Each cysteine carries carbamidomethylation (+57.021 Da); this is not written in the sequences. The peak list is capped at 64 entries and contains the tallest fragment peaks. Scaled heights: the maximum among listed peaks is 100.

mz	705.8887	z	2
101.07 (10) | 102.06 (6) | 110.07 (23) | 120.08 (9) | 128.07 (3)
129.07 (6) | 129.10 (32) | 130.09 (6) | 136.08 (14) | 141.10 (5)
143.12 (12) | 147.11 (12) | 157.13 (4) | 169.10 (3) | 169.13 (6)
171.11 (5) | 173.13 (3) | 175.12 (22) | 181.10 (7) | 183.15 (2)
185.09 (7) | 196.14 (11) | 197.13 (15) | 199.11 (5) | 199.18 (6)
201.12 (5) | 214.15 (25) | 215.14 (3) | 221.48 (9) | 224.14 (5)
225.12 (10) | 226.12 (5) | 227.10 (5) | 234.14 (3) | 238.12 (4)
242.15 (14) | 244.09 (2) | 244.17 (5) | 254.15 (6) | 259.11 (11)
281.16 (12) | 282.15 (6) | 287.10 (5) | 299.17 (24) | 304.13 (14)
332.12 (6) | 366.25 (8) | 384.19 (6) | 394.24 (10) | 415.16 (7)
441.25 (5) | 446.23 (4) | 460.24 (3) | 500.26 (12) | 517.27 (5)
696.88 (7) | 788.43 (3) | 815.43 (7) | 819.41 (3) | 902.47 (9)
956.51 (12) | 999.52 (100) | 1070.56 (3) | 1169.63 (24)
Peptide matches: {"QIGLPSAQVAAAER": "firm, 99%"}
PTMs: none
Precursor mass error: +0.1 ppm
Measured neutral mass: 1409.763 Da
Order not fixed by the main ion series: Q1-I2, A7-V9, A11-E13
Explained peaks: 101.07 (a(1)) | 102.06 (imm(E)) | 143.12 (int IG-CO) | 171.11 (int IG) | 175.12 (y(1)) | 185.09 (int PS) | 214.15 (a(2)) | 224.14 (b(2)-H2O) | 225.12 (b(2)-NH3) | 242.15 (b(2)) | 281.16 (b(3)-H2O) | 282.15 (b(3)-NH3) | 299.17 (b(3)) | 384.19 (int PSAQ) | 394.24 (b(4)-H2O) | 446.23 (y(4)) | 500.26 (y(10)++) | 517.27 (y(5)) | 696.88 (parent-H2O++) | 815.43 (y(8)) | 902.47 (y(9)) | 999.52 (y(10)) | 1169.63 (y(12))

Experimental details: The sample material stems from Homo sapiens. Dissociation method: HCD.